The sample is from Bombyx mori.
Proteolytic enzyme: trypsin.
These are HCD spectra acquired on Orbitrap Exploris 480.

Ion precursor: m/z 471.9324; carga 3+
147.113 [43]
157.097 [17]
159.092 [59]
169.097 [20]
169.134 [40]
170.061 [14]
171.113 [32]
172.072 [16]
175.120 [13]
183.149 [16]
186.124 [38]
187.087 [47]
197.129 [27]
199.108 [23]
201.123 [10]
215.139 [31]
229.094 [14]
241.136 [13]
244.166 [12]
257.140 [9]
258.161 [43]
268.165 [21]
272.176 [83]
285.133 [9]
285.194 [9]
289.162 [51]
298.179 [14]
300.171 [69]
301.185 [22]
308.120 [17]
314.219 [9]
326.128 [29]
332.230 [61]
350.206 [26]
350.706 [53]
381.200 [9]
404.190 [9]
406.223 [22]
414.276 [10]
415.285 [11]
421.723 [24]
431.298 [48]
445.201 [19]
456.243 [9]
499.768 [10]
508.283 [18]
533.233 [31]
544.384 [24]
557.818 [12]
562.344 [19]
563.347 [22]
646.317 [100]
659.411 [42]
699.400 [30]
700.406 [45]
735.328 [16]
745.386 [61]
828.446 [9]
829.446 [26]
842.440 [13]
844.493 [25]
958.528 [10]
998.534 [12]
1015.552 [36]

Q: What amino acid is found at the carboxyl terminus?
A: Lysine, K.

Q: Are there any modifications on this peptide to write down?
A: Yes, list carbamidomethylation on K11.

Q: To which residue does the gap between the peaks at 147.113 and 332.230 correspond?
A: The separation is 185.117, consistent with lysine (K) with carbamidomethylation at residue mass 185.116.

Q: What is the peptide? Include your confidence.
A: LWVGNGQDIVK(cam)K - 0.85 or other - 0.15

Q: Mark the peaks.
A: y1 at 147.113, Imm-W at 159.092, internal GNG at 229.094, a2 at 272.176, b2 at 300.171, y2-H2O at 314.219, y2 at 332.230, y3-NH3 at 414.276, y3 at 431.298, internal QDIV at 456.243, y9-NH3 2+ at 499.768, y9 2+ at 508.283, y4 at 544.384, y10 2+ at 557.818, y5 at 659.411, y7 at 844.493, y8 at 958.528, y9-NH3 at 998.534, y9 at 1015.552

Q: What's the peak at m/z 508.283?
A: mz=508.283; ion=y9 2+; description=the last 9 residues (GNGQDIVKK), charge 2+

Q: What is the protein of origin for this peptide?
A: Low molecular mass lipoprotein PBMHP-12 (P09335), residues 87 to 98; number of other genes with the same peptide: 1.

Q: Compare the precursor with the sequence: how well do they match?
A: Taking 471.9331 as the calculated m/z, the error equals -1.6 ppm.

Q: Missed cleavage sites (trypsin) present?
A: It has none.